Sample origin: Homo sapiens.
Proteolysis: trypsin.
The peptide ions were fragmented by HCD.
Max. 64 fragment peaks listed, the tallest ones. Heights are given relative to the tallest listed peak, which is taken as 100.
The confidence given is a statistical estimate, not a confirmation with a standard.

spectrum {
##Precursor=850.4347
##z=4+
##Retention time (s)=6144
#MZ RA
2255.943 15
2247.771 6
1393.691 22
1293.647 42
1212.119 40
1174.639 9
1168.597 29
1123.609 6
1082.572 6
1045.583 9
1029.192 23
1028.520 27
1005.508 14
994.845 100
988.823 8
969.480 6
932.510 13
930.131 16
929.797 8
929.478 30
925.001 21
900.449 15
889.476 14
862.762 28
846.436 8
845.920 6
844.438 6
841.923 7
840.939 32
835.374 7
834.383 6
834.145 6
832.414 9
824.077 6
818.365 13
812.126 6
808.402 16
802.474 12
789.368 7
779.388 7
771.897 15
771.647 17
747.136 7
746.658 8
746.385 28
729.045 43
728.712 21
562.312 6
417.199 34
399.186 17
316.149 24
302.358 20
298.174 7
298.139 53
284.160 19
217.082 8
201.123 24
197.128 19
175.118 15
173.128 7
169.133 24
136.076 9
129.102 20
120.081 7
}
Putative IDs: {"DTVTPVSIYSGDESVASHFALVTAYEDIKKR": "probable, 90%"}
Molecular formula: C151H236N38O51; Calculated mass: 3397.7042 Da; Error: +1.6 ppm; Matched intensity: 64%; Taxon: Homo sapiens; Observed mass: 3397.710 Da
Marked peaks:
120.081 immonium F
136.076 immonium Y
169.133 PV-CO internal
173.128 TV-CO internal
175.118 y1
197.128 PV internal
201.123 TV internal
217.082 b2
284.160 PVS internal
298.139 b3-H2O
298.174 VTP internal
316.149 b3
399.186 b4-H2O
417.199 b4
562.312 y9^2
771.647 y28^4
771.897 y28^4 isotope
779.388 y21^3
808.402 y22^3
845.920 p-H2O^4
862.762 y23^3
889.476 y15^2
900.449 y24^3
925.001 y16^2
929.478 y25^3
994.845 y27^3
1028.520 y28^3
1082.572 y19^2
1123.609 y9
1168.597 y21^2
1212.119 y22^2
1293.647 y23^2
1393.691 y25^2